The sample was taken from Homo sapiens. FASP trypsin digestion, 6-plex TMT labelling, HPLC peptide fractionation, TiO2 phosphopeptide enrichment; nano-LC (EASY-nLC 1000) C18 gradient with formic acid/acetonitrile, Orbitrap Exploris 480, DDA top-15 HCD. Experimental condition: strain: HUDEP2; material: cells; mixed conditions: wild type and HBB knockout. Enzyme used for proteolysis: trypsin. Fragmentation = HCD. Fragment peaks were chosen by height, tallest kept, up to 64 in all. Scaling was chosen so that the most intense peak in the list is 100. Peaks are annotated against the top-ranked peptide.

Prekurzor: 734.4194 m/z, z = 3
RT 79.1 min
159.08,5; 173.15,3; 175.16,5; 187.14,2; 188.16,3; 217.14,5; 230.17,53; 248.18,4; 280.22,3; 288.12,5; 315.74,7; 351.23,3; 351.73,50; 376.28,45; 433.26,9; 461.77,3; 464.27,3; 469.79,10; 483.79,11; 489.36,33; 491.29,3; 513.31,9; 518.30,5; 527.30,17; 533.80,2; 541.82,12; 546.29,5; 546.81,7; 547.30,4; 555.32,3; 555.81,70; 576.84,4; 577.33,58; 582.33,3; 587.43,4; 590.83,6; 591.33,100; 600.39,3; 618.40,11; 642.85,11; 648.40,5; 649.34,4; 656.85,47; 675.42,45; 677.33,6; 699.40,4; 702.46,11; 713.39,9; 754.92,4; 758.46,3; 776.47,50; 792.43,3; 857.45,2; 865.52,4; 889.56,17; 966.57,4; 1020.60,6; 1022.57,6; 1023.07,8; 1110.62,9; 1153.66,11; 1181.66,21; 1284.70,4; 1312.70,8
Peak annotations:
- 376.28: y1 +K(tmt)
- 489.36: y2 +L
- 618.40: y3 +E
- 675.42: y4 +G
- 776.47: y5 +T
- 889.56: y6 +L
- 1020.60: y7 +M
- 587.43: b1 +(tmt)-K(tmt)
- 702.46: b2 +D
- 351.73: b2^2
- 865.52: b3 +Y
- 433.26: b3^2
- 966.57: b4 +T
- 483.79: b4^2
- 527.30: b5^2 +S
- 1110.62: b6 +G
- 555.81: b6^2
- 1181.66: b7 +A
- 591.33: b7^2
- 1312.70: b8 +M
- 656.85: b8^2
- 713.39: b9^2 +L
- 792.43: b11^2 +TG
- 600.39: y3-18
- 758.46: y5-18
- 518.30: b5-18^2
- 546.81: b6-18^2
- 547.30: b6-17^2
- 582.33: b7-18^2
- 754.92: b10-18^2
- 1153.66: a7
- 1284.70: a8
- 159.08: internal-TG
- 288.12: internal-TGE
- 230.17: intact tag
Peptide call: (tmt)-K(tmt)DYTSGAMLTGELK(tmt)
Chance of being right: 99%
Lower-ranked matches: none
Modified residues: a TMT 6/10/11-plex tag on the N-terminus, a TMT 6/10/11-plex tag on K1 and a TMT 6/10/11-plex tag on K14
Calculated mass: 2200.2382 Da
Precursor mass error: -0.8 ppm
Explained intensity: 78%
Neutral mass: 2200.236 Da
Order taken from the database: none